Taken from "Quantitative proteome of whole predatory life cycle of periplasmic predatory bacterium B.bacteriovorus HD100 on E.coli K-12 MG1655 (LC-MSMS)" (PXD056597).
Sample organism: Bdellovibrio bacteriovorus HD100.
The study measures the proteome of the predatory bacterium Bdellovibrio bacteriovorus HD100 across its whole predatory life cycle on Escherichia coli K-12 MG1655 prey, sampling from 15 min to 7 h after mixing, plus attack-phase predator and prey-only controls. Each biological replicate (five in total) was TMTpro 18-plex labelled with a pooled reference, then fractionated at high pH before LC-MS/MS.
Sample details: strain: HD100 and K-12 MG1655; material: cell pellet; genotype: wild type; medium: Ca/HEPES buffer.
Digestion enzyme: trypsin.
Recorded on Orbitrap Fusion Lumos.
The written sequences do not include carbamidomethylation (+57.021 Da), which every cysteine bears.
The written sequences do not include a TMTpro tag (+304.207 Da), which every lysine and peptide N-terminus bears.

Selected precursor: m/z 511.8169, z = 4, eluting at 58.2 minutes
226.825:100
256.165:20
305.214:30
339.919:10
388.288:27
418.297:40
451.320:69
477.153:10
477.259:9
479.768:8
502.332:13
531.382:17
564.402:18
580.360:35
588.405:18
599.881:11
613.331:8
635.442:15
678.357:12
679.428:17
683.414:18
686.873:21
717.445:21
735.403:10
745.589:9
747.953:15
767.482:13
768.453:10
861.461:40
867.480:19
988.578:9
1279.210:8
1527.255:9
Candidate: IIGEESKVEK
Probability correct: 0.99
PTMs: only the fixed ones; Chemical formula: C73[13C]21H161N15[15N]6O27; Monoisotopic mass: 2043.2397 Da; Mass error: -0.6 ppm; Cleavages seen: 8 of 9; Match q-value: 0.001; Protein match: Pseudouridylate synthase (rsuA2, Q6MLP0); Protein positions: 140-149; Observed mass: 2043.238 Da; Order not fixed by the main ion series: S6-K7
Assignments:
226.825:100 [?]
256.165:20 [?]
305.214:30 [cleaved tag]
339.919:10 [?]
388.288:27 [?]
418.297:40 [b1]
451.320:69 [y1]
477.153:10 [?]
477.259:9 [?]
479.768:8 [?]
502.332:13 [?]
531.382:17 [b2]
564.402:18 [?]
580.360:35 [y2]
588.405:18 [b3]
599.881:11 [y5^2]
613.331:8 [?]
635.442:15 [?]
678.357:12 [?]
679.428:17 [y3]
683.414:18 [b7^2]
686.873:21 [?]
717.445:21 [b4]
735.403:10 [?]
745.589:9 [?]
747.953:15 [?]
767.482:13 [?]
768.453:10 [?]
861.461:40 [?]
867.480:19 [?]
988.578:9 [?]
1279.210:8 [?]
1527.255:9 [?]